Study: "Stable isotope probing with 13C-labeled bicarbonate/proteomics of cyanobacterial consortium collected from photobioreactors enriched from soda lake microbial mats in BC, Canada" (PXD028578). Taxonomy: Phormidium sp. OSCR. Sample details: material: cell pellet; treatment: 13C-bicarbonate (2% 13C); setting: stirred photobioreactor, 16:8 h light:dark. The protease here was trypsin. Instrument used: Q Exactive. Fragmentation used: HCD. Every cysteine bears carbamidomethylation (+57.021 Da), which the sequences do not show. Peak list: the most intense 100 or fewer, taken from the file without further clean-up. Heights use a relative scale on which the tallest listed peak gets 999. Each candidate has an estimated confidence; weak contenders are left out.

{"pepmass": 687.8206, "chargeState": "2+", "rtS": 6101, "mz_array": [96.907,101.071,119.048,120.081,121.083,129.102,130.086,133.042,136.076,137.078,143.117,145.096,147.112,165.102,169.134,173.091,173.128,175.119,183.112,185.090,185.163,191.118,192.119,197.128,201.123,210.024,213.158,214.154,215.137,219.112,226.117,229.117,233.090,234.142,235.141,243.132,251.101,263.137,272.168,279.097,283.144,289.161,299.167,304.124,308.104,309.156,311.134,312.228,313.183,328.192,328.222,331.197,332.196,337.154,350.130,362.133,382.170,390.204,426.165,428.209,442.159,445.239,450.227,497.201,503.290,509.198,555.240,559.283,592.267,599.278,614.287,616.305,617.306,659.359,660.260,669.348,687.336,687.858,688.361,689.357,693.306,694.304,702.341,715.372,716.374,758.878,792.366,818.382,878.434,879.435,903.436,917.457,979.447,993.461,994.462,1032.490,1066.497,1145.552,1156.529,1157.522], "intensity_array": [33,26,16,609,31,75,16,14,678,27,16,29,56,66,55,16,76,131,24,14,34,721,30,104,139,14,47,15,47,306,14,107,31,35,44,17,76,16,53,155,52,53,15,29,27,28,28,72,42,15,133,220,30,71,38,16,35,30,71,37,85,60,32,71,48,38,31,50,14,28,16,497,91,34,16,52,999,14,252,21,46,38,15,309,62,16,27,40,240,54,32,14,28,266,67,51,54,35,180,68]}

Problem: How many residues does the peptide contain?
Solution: Residues: 12.

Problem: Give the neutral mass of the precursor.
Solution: From (m/z − 1.00728) × 2 we get 1373.627 Da.

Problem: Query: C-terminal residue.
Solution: The residue is lysine (K).

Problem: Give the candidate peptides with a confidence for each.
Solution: AFYDYVGNNPSK
Reliability: 99%
Next best: none close

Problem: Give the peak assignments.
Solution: [(147.112, "y1"), (234.142, "y2"), (331.197, "y3"), (445.239, "y4"), (559.283, "y5"), (616.305, "y6"), (715.372, "y7"), (878.434, "y8"), (993.461, "y9"), (1156.529, "y10"), (219.112, "b2"), (382.170, "b3"), (497.201, "b4"), (660.260, "b5"), (129.102, "y1-H2O"), (130.086, "y1-NH3"), (313.183, "y3-H2O"), (428.209, "y4-NH3"), (599.278, "y6-NH3"), (191.118, "a2"), (185.090, "int. PS"), (235.141, "int. YV-CO"), (251.101, "int. YD-CO"), (263.137, "int. YV"), (279.097, "int. YD"), (426.165, "int. FYD"), (442.159, "int. YDY"), (120.081, "imm F"), (136.076, "imm Y"), (121.083, "imm F 13C"), (137.078, "imm Y 13C"), (192.119, "a2 13C"), (617.306, "y6 13C"), (716.374, "y7 13C"), (879.435, "y8 13C"), (994.462, "y9 13C")]

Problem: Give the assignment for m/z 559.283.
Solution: The peak at m/z 559.283 is the ion y5, which here means the last 5 residues (NNPSK), charge 1+.

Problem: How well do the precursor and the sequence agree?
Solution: Referenced to the computed m/z of 687.8199, the error is +1.1 ppm.